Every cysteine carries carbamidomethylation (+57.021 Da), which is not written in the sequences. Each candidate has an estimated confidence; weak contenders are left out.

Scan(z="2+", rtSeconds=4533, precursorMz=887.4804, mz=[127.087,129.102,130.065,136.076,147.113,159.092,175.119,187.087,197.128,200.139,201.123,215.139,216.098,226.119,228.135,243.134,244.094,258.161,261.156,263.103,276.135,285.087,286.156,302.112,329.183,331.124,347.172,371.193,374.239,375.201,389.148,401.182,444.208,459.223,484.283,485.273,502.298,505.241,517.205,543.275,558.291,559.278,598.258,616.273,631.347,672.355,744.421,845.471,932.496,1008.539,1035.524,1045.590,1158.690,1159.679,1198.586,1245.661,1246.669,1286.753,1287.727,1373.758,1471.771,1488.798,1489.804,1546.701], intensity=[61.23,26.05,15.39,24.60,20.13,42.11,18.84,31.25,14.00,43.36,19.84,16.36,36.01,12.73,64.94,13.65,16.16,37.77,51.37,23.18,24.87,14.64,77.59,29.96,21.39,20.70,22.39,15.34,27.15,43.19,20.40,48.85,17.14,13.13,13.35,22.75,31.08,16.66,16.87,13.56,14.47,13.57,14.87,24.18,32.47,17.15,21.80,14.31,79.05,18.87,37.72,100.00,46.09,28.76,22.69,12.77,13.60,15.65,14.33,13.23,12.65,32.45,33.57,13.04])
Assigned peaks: 129.102 [y1-H2O], 147.113 [y1], 159.092 [imm(W)], 197.128 [internal TL-H2O], 200.139 [internal IN-CO], 201.123 [internal LS], 215.139 [internal TL], 216.098 [internal SQ], 228.135 [internal IN], 243.134 [internal LE], 258.161 [a2], 261.156 [y2], 286.156 [b2], 302.112 [internal WD], 329.183 [internal SQI], 331.124 [internal DSQ], 371.193 [internal LEQ], 374.239 [y3], 389.148 [internal WDS], 401.182 [b3], 444.208 [internal DSQI], 485.273 [y4-NH3], 502.298 [y4], 517.205 [internal WDSQ], 598.258 [b5-H2O], 616.273 [b5], 631.347 [y5], 744.421 [y6], 845.471 [y7], 932.496 [y8], 1045.590 [y9], 1158.690 [y10], 1286.753 [y11], 1373.758 [y12], 1471.771 [y13-NH3], 1488.798 [y13], 1489.804 [y13 iso1]
Candidate peptides:
1. VWDSQILSTLEQINK, probability 90%
Modifications: none; Formula: C79H128N20O26; Share of listed intensity explained: 67%; Neutral mass: 1772.946 Da; Order taken from the database: V1-W2

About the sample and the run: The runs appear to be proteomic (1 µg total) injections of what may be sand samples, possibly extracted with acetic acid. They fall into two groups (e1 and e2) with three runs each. Digestion protease: trypsin. Frag. method: HCD.